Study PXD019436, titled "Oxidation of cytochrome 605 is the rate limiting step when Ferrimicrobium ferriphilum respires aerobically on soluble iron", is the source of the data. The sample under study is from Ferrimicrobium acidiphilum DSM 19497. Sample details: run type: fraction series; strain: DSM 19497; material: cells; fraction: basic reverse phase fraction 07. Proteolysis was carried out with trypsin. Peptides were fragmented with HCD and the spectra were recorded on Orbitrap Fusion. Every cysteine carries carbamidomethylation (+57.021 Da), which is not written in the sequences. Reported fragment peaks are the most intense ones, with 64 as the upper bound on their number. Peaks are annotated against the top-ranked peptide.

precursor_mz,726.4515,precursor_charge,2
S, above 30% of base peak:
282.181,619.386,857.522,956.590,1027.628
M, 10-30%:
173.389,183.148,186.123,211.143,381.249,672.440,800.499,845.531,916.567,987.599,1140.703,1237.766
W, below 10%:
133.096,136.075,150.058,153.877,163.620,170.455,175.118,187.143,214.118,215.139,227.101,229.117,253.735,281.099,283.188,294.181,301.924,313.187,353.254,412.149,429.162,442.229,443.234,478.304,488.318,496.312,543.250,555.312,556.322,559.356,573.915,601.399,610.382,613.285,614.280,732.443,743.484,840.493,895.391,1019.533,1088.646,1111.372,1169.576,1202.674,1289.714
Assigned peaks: 857.522 [y9], 1027.628 [y11], 956.590 [y10], 619.386 [y13 2+], 282.181 [PIA internal], 1237.766 [y13], 800.499 [y8], 183.148 [PI-CO internal], 211.143 [PI internal], 672.440 [y6], 1140.703 [y12], 381.249 [PIAV internal], 559.356 [y5], 214.118 [VGG internal], 496.312 [b5], 294.181 [b3-H2O], 478.304 [b5-H2O], 610.382 [y13-H2O 2+], 743.484 [y7], 215.139 [b2], 840.493 [y9-NH3], 175.118 [y1], 187.143 [a2]
Rank 1: LTPIAVGGALGTLLR, probability 99%
Chemical formula: C66H118N18O18 | Theoretical neutral mass: 1450.8871 Da | Mass error: +0.9 ppm | Explained intensity: 70% | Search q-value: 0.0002 | Source protein: Fluoride-specific ion channel FluC (crcB2, A0A0D8FX88)
Likely interfering peptide: YSNTAALMLLLSR, charge 2, m/z 726.90; its peaks: 488.318 [y4], 601.399 [y5], 732.443 [y6], 845.531 [y7], 916.567 [y8], 987.599 [y9], 1088.646 [y10]